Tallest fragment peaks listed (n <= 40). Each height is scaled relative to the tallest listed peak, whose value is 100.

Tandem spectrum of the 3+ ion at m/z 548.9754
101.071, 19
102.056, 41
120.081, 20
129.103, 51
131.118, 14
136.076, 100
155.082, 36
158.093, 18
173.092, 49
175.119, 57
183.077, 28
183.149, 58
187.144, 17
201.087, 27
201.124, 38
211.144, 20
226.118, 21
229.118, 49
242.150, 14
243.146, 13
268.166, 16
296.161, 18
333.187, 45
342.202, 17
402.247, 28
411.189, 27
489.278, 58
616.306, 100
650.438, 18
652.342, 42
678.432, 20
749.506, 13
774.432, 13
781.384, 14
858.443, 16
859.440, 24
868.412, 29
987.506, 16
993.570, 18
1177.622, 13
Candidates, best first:
* PLTRPIVSEYSGAVR | near certain
Mods: none; Molecular formula: C73H121N21O22; Theoretical neutral mass: 1643.8995 Da; Precursor mass error: +3.0 ppm; Share of listed intensity explained: 44%; Bonds covered: 10 of 14; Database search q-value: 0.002; Taxon: Bordetella bronchiseptica; Measured neutral mass: 1643.904 Da; Peptide ends: one end was not made by the enzyme; Residues whose order the peaks leave open: T3-R4, P5-I6, G12-V14
Interpreted peaks:
E immonium 102.056
Y immonium 136.076
y1-17 158.093
y1 175.119
a2 183.149
b2 211.144
y4 402.247
y5 489.278
a6 650.438
y6 652.342
b6 678.432
y14(2+) 774.432
y7 781.384
y8 868.412
b9 993.570
y11 1177.622

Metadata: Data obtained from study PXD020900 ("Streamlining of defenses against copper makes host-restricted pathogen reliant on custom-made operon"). Source species: Bordetella bronchiseptica. Proteolysis: trypsin. Data were collected on Q Exactive.